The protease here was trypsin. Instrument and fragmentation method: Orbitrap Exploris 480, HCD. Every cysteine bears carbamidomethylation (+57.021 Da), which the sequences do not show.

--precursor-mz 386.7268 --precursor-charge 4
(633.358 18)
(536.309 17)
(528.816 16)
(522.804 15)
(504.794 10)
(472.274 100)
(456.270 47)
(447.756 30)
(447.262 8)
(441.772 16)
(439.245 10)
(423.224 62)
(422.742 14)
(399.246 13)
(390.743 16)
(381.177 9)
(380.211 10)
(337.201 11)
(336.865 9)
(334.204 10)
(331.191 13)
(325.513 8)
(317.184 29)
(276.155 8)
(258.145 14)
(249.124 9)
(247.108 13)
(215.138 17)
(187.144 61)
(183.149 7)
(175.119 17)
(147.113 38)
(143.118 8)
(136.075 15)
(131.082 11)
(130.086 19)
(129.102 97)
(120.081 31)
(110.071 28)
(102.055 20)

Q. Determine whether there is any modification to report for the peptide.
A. No modifications to list.

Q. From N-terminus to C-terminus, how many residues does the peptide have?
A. It has 13 residues.

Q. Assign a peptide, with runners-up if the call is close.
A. KKPEKVSNPLFEK (99%)

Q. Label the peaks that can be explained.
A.
129.102: b2(2+)
423.224: y3
456.270: b8(2+)
147.113: y1
120.081: imm F
447.756: b8-NH3(2+)
317.184: y5(2+)
102.055: imm E
130.086: y1-NH3
633.358: y5
536.309: y4
258.145: y2-H2O
399.246: b7(2+)
504.794: b9(2+)
336.865: b9(3+)
276.155: y2
447.262: b8-H2O(2+)

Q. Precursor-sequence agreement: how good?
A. The m/z calculates to 386.7265, so the error is +0.7 ppm.

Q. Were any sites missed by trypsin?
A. Yes, 2; the enzyme did not cut after K1 and K5.

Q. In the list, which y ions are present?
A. y1, y2, y3, y4 and y5.

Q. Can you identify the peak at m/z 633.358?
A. That peak, m/z 633.358, is y5: the last 5 residues (PLFEK), charge 1+.